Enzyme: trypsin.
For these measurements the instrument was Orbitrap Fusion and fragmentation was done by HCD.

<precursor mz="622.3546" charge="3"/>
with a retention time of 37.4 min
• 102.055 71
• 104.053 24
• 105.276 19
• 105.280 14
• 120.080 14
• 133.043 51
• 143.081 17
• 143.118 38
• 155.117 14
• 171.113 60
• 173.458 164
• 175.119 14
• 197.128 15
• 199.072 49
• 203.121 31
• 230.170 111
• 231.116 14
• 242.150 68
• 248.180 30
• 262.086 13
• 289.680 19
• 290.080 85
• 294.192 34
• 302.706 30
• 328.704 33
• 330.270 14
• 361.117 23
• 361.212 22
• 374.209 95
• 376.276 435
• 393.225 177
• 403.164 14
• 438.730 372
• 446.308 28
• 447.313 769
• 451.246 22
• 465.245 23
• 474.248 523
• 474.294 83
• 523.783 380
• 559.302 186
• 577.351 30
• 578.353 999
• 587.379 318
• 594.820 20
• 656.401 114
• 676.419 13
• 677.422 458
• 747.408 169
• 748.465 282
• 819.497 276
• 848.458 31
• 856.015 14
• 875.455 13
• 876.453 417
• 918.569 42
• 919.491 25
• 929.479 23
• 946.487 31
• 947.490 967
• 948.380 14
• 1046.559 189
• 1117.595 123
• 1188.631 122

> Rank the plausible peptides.
(tmt)-MLLC(cam)EAVAAVMAK(tmt)
Certainty: 99%

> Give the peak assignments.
[(102.055, "E immonium"), (104.053, "M immonium"), (133.043, "C(cam) immonium"), (143.081, "internal AA"), (143.118, "internal AV-CO"), (171.113, "internal AV"), (203.121, "internal VM-CO"), (230.170, "intact tag"), (231.116, "internal VM"), (242.150, "internal AVA"), (262.086, "internal C(cam)E-CO"), (289.680, "y_3++"), (290.080, "internal C(cam)E"), (361.117, "internal C(cam)EA"), (361.212, "b_1+"), (376.276, "y_1+"), (403.164, "internal LC(cam)E"), (447.313, "y_2+"), (474.294, "b_2+"), (578.353, "y_3+"), (587.379, "b_3+"), (677.422, "y_4+"), (747.408, "b_4+"), (748.465, "y_5+"), (819.497, "y_6+"), (848.458, "a_5+"), (876.453, "b_5+"), (918.569, "y_7+"), (919.491, "a_6+"), (929.479, "b_6-H2O+"), (947.490, "b_6+"), (1046.559, "b_7+"), (1117.595, "b_8+"), (1188.631, "b_9+")]

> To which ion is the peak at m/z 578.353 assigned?
The signal at m/z 578.353 corresponds to y_3+, namely the last 3 residues (MAK), charge 1+.

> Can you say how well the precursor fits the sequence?
The calculated value is m/z 622.3536, and the resulting error is +1.6 ppm.

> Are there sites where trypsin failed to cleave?
No site was missed.

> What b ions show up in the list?
b1, b2, b3, b4, b5, b6, b7, b8 and b9.